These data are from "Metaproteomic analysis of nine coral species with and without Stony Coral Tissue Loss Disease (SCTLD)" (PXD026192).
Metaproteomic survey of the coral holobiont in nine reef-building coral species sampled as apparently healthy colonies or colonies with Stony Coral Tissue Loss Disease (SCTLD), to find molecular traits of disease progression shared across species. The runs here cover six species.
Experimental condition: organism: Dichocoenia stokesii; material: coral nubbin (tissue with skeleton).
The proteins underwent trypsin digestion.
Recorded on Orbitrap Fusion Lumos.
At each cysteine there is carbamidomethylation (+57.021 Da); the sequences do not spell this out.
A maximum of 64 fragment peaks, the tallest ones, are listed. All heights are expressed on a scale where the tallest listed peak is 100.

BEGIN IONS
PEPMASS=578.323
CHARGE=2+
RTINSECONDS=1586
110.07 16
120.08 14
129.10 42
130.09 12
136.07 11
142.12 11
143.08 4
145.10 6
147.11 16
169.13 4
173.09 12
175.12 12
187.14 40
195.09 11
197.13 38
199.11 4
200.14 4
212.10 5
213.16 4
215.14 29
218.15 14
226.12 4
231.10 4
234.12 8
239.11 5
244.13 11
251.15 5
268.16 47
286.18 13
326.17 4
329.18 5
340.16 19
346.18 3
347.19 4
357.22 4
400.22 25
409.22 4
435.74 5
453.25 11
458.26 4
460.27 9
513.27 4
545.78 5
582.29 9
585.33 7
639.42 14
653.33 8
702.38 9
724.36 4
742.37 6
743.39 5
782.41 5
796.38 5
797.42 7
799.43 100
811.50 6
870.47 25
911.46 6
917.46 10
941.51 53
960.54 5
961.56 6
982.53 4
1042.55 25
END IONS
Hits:
1. ITAAPNQIEAK - 99%
Mods: none
Theoretical neutral mass: 1154.6295 Da
Intensity explained: 74%
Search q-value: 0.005
Measured neutral mass: 1154.631 Da
Order not fixed by the main ion series: N6-Q7
Interpreted peaks: y7 (799.43); y9 (941.51); b3-H2O (268.16); y1-H2O (129.10); a2 (187.14); b2-H2O (197.13); b2 (215.14); y7++ (400.22); y8 (870.47); y10 (1042.55); int. PNQ (340.16); y1 (147.11); y2 (218.15); b3 (286.18); int. TA (173.09); y1-NH3 (130.09); int. PNQI (453.25); int. TAA (244.13); int. PNQIE (582.29); y4 (460.27); y6 (702.38); int. PNQIEA (653.33); int. TA-CO (145.10); y8++ (435.74); int. PN (212.10); y3-H2O (329.18); y7-NH3 (782.41); y10-NH3++ (513.27); y2-H2O (200.14); b4 (357.22); int. AA (143.08); int. TAA-H2O (226.12); y3 (347.19)